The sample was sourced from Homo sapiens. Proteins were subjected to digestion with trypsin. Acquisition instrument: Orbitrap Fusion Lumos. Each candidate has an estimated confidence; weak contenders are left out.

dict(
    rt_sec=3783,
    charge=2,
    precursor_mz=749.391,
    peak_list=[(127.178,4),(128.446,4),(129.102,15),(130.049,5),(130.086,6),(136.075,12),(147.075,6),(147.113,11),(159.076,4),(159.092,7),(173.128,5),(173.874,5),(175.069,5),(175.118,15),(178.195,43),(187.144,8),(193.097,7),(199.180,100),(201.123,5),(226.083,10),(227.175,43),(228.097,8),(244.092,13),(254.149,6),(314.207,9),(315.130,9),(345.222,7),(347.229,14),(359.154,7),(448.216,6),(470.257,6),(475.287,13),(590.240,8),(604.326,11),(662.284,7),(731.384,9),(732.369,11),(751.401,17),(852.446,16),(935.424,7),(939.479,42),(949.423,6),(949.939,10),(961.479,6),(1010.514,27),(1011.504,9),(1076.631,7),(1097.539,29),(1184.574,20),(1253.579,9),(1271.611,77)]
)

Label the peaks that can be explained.
147.11 y1 +K, 347.23 y3 +SI, 475.29 y4 +Q, 604.33 y5 +E, 751.40 y6 +F, 852.45 y7 +T, 939.48 y8 +S, 1010.51 y9 +A, 1097.54 y10 +S, 1184.57 y11 +S, 1271.61 y12 +S, 227.18 b2 +LL, 314.21 b3 +S, 129.10 y1-H2O, 130.09 y1-NH3, 470.26 b5-H2O, 199.18 a2, 147.08 internal SS-CO, 159.08 internal SA, 173.13 internal LS-CO, 175.07 internal SS, 201.12 internal LS

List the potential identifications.
- LLSSSASTFEQSIK - near certain

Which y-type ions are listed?
y1, y3, y4, y5, y6, y7, y8, y9, y10, y11 and y12.

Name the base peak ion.
m/z: 199.180 | Ion: a2 | Description: the first 2 residues (LL), charge 1+, minus CO

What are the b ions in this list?
b2 and b3.

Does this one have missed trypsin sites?
None present.